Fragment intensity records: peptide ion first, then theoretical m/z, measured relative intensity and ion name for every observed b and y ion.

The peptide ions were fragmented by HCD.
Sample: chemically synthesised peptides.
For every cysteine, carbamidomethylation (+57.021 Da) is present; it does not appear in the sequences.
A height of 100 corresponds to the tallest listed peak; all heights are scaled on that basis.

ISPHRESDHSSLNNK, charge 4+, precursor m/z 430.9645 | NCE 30
147.113 20 y1
201.123 33 b2
261.156 15 y2
375.199 13 y3
400.206 12 y7^2
475.227 29 y12^3
488.283 13 y4
501.236 2 y9^2
507.578 100 y13^3
536.589 90 y14^3
573.768 4 b10^2
575.315 27 y5
617.284 4 b11^2
643.808 5 y11^2
662.347 40 y6
712.337 22 y12^2
799.406 10 y7

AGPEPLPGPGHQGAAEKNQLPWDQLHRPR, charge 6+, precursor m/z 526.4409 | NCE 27
129.066 6 b2
175.119 5 y1
226.119 10 b3
272.172 5 y2
355.161 22 b4
402.216 8 y9^3
403.741 15 y6^2
452.214 52 b5
461.254 3 y7^2
520.611 7 y12^3
532.271 4 b17^3
554.294 5 y8^2
563.310 6 y13^3
565.298 22 b6
570.285 3 b18^3
602.820 100 y9^2
606.324 8 y14^3
659.362 20 y10^2
662.351 3 b7
669.333 4 b15^2
672.689 7 y17^3
715.375 9 y18^3
719.372 3 b8
723.392 12 y11^2
733.855 3 b16^2
761.061 4 y19^3
780.413 19 y12^2
812.419 6 y21^3
831.427 8 y22^3

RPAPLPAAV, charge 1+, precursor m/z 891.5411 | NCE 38
189.123 7 y2
254.161 28 b2
260.160 5 y3
325.198 21 b3
357.213 100 y4
470.297 6 y5
535.335 16 b5
567.350 20 y6
735.440 10 y8
774.462 38 b8

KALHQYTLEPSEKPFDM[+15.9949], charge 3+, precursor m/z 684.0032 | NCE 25
166.053 19 y1
421.730 21 b7^2
450.282 6 b4
478.272 32 b8^2
483.715 99 y8^2
525.201 19 y4
542.793 100 b9^2
578.341 6 b5
741.404 5 b6
842.452 12 b7
869.371 14 y7
869.393 14 y14^2
942.978 4 b16^2
955.536 14 b8
966.424 82 y8
1084.579 38 b9
1095.466 7 y9

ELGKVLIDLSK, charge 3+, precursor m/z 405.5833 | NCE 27
147.113 13 y1
174.118 1 y3^2
231.632 1 y4^2
234.145 45 y2
243.134 2 b2
288.174 6 y5^2
344.716 1 y6^2
347.229 32 y3
394.250 1 y7^2
428.250 1 b4
458.297 2 y8^2
462.256 100 y4
486.808 20 y9^2
491.303 23 b9^2
527.319 1 b5
543.350 3 y10^2
575.340 62 y5
640.403 2 b6
688.424 16 y6
787.492 13 y7
868.514 1 b8